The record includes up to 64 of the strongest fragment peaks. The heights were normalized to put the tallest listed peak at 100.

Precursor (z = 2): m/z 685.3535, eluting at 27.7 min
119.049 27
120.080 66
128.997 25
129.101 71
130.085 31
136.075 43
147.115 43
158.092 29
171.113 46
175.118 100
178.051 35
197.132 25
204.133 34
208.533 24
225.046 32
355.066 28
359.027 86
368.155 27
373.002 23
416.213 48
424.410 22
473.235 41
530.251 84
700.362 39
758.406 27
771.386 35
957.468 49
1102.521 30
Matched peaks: 147.115 = y1 +K, 204.133 = y2 +G, 416.213 = y4 +PD, 473.235 = y5 +G, 530.251 = y6 +G, 700.362 = y8 +GL, 771.386 = y9 +A, 957.468 = y11 +DA, 171.113 = b2 +LG, 129.101 = y1-18, 130.085 = y1-17
Proposed peptides:
  LGIEDAAGLGGPDGK, probability 99%
Modified residues: none
Chemical formula: C58H96N16O22
Theoretical neutral mass: 1368.6885 Da
Mass error: +2.9 ppm
Matched intensity: 45%
Bond coverage: 9 of 14
Organism: Mus musculus
Stretches of unproven order: L1-G2, I3-E4, D5-A6, G8-L9, P12-D13

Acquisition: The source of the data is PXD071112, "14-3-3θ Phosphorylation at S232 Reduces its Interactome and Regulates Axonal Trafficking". Sample organism: Mus musculus. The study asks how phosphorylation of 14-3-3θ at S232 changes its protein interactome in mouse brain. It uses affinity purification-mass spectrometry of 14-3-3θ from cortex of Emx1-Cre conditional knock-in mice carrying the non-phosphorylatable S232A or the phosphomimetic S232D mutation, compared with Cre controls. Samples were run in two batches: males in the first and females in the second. Experimental condition: material: cerebral cortex; genotype: Cre control; sex: male; time: 3 months of age; extract: anti-14-3-3θ immunoprecipitation. Digestion was done with trypsin. Fragment spectra were generated by HCD and measured on LTQ Orbitrap Velos.